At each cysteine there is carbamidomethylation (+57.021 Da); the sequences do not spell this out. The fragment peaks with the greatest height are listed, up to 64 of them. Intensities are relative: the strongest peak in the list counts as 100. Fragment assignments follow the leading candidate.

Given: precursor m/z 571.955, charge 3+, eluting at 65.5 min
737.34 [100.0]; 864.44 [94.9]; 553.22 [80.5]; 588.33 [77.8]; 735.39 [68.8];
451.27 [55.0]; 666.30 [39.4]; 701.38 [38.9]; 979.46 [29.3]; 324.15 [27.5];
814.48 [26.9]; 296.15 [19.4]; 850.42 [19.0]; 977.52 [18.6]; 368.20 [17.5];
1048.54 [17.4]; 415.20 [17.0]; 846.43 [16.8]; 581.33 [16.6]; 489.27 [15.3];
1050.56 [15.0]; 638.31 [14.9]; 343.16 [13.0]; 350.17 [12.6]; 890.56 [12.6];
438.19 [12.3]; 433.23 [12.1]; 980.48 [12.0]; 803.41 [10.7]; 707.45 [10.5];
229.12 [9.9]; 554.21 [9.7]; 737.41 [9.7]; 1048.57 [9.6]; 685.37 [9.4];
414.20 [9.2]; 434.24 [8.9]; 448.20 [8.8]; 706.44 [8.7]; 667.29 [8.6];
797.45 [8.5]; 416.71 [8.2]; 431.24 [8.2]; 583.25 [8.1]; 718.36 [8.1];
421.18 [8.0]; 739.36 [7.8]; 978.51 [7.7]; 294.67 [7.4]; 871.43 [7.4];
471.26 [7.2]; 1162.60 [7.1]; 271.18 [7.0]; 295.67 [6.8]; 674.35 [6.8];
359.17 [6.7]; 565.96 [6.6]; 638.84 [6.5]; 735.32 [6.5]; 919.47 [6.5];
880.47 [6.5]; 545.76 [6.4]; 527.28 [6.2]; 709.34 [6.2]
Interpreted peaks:
451.27: y3
588.33: y4
294.67: y4^2
735.39: y5
368.20: y5^2
864.44: y6
977.52: y7
489.27: y7^2
1048.57: y8
581.33: y9^2
638.84: y10^2
324.15: b2
438.19: b3
553.22: b4
666.30: b5
737.34: b6
850.42: b7
979.46: b8
271.18: y2-17
434.24: y3-17
718.36: y5-17
846.43: y6-18
416.71: b7-18^2
296.15: a2
638.31: a5
709.34: a6
565.96: prec-18^3
229.12: internal DL
343.16: internal NDL
414.20: internal NDLA
448.20: internal FHY
Interpretation: HWNDLALEFHYLR (firm, 99%)
Modifications: none
Molecular formula: C81H112N22O20
Calculated monoisotopic mass: 1712.8423 Da
Explained intensity: 70%
Bond coverage: 9 of 12
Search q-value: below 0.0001
Residues the ladder does not order: H1-W2, Y11-R13

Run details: Derived from Adineta vaga. The sample: material: whole animal soluble protein extract. Proteins were subjected to digestion with trypsin. Measurements were performed with timsTOF Pro as the instrument.